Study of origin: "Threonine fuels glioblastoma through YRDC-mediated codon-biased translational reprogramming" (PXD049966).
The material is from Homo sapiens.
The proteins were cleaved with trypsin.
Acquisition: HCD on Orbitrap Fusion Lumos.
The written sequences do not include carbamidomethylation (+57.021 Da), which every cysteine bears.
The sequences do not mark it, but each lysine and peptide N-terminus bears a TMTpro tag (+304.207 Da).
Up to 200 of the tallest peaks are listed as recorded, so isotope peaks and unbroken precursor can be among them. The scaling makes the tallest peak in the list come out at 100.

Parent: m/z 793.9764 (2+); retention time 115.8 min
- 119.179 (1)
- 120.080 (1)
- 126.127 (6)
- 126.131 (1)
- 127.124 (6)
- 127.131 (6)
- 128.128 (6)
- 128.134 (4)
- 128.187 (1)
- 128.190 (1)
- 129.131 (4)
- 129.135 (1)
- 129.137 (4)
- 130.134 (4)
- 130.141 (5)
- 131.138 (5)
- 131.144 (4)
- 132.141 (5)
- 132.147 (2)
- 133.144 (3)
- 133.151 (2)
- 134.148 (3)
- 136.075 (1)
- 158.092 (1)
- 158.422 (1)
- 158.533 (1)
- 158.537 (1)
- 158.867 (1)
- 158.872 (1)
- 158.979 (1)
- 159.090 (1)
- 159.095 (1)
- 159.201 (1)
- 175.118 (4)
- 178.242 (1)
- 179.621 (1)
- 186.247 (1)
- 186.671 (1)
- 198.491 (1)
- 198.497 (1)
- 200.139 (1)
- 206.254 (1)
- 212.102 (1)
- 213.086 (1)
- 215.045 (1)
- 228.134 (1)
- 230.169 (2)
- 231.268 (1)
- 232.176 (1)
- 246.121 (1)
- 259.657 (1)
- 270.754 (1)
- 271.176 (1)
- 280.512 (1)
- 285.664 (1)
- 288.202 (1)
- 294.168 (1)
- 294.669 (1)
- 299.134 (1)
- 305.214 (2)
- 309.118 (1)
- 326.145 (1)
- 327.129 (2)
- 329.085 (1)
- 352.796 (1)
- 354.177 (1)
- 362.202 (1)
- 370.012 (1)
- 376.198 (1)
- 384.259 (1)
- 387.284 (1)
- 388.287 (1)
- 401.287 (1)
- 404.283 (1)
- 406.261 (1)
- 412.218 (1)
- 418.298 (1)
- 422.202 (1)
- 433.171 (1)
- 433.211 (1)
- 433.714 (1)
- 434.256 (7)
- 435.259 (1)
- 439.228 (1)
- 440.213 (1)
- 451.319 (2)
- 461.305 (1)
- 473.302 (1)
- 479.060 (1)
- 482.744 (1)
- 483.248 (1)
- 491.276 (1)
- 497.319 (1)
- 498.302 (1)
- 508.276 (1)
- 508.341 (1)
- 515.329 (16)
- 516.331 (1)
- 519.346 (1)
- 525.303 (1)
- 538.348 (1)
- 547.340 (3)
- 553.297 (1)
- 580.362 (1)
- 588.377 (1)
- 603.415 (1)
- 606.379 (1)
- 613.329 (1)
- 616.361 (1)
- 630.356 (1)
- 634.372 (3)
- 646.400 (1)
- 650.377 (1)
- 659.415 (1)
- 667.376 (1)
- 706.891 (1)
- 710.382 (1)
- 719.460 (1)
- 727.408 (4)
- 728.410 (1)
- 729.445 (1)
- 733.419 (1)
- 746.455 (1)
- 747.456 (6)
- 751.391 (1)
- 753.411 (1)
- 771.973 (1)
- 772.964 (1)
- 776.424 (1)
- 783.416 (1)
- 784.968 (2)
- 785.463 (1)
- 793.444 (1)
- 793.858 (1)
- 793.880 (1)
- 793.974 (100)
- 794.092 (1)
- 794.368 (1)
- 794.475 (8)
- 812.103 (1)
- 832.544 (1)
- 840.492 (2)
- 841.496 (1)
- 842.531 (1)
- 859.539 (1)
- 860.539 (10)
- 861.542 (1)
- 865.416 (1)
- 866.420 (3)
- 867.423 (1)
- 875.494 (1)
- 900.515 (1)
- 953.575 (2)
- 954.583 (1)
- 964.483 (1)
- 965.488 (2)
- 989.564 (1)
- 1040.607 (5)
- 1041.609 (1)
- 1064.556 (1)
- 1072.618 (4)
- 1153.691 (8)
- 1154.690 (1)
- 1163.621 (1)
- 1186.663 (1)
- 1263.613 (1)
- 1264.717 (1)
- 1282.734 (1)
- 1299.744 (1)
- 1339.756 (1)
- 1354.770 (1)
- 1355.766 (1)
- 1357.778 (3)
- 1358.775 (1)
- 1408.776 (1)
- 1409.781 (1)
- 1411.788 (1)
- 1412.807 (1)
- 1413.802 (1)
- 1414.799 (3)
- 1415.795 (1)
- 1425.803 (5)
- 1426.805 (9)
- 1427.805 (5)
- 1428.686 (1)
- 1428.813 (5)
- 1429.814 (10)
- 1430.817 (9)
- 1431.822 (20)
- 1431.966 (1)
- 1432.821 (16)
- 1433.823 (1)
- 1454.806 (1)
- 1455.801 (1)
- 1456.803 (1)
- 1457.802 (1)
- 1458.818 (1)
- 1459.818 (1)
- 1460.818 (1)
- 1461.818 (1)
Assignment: EISLLPDNLLR - very high
Elemental formula: C65[13C]7H124N16[15N]2O21
Calculated monoisotopic mass: 1585.9364 Da
Precursor mass error: +1.2 ppm
Backbone bonds with an ion: 10 of 10
Source protein: [Pyruvate dehydrogenase (acetyl-transferring)] kinase isozyme 1, mitochondrial (PDK1, Q15118)
Species: Homo sapiens
Order taken from the database: none
Explained peaks: 175.118 [y1+] | 288.202 [y2+] | 401.287 [y3+] | 515.329 [y4+] | 630.356 [y5+] | 727.408 [y6+] | 840.492 [y7+] | 953.575 [y8+] | 1040.607 [y9+] | 1153.691 [y10+] | 434.256 [b1+] | 547.340 [b2+] | 634.372 [b3+] | 747.456 [b4+] | 860.539 [b5+] | 1072.618 [b7+] | 1186.663 [b8+] | 1299.744 [b9+] | 158.092 [y1-NH3+] | 271.176 [y2-NH3+] | 384.259 [y3-NH3+] | 497.319 [y4-H2O+] | 498.302 [y4-NH3+] | 613.329 [y5-NH3+] | 710.382 [y6-NH3+] | 616.361 [b3-H2O+] | 729.445 [b4-H2O+] | 842.531 [b5-H2O+] | 406.261 [a1+] | 519.346 [a2+] | 606.379 [a3+] | 719.460 [a4+] | 832.544 [a5+] | 784.968 [p-H2O++] | 793.974 [p++] | 200.139 [int NL-CO] | 213.086 [int PD] | 228.134 [int NL] | 327.129 [int PDN] | 440.213 [int LPDN] | 553.297 [int PDNLL] | 305.214 [tag ion] | 126.127 [reporter] | 126.131 [reporter] | 127.124 [reporter] | 127.131 [reporter] | 128.128 [reporter] | 128.134 [reporter] | 129.131 [reporter] | 129.135 [reporter] | 129.137 [reporter] | 130.134 [reporter] | 130.141 [reporter] | 131.138 [reporter] | 131.144 [reporter] | 132.141 [reporter] | 132.147 [reporter] | 133.144 [reporter] | 133.151 [reporter] | 134.148 [reporter] | 435.259 [b1+ M+1] | 516.331 [y4+ M+1] | 728.410 [y6+ M+1] | 785.463 [p-H2O++ M+1] | 794.475 [p++ M+1] | 841.496 [y7+ M+1] | 861.542 [b5+ M+1] | 954.583 [y8+ M+1] | 1041.609 [y9+ M+1] | 1154.690 [y10+ M+1]